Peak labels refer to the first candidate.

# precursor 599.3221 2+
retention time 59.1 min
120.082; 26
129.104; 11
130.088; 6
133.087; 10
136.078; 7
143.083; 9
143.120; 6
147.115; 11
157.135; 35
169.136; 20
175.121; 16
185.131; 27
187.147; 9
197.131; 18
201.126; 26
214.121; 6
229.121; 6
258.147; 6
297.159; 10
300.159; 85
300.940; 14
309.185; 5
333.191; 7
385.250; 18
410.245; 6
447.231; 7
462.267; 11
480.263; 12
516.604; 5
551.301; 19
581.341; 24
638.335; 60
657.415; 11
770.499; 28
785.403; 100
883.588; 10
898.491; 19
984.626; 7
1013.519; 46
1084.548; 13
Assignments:
175.121: y1
333.191: y3
480.263: y4
551.301: y5
638.335: y6
785.403: y7
898.491: y8
1013.519: y9
1084.548: y10
185.131: b2
300.159: b3
157.135: a2
201.126: DI-CO internal
229.121: DI internal
447.231: ADIF internal
120.082: immonium F
Call: LADIFSAFSAR - 99%
PTMs: none; Formula: C55H84N14O16; Calculated mass: 1196.6190 Da; Error: +8.9 ppm; Explained intensity: 65%; Backbone bonds with an ion: 9 of 10; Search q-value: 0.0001; Precursor neutral mass: 1196.630 Da; Order taken from the database: S9-A10
Probable second peptide in the scan: AAATIIQQILR, 2+, precursor 599.38. Ions: b2 143.083, b3 214.121, y5 657.415, y6 770.499, y7 883.588

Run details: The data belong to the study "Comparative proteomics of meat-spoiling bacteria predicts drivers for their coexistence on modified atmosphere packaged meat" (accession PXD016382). The sample: material: bacterial cells; medium: meat simulation medium; time: exponential growth phase. The proteins underwent trypsin digestion. The spectra come from Q Exactive HF-X, and fragmentation was by HCD.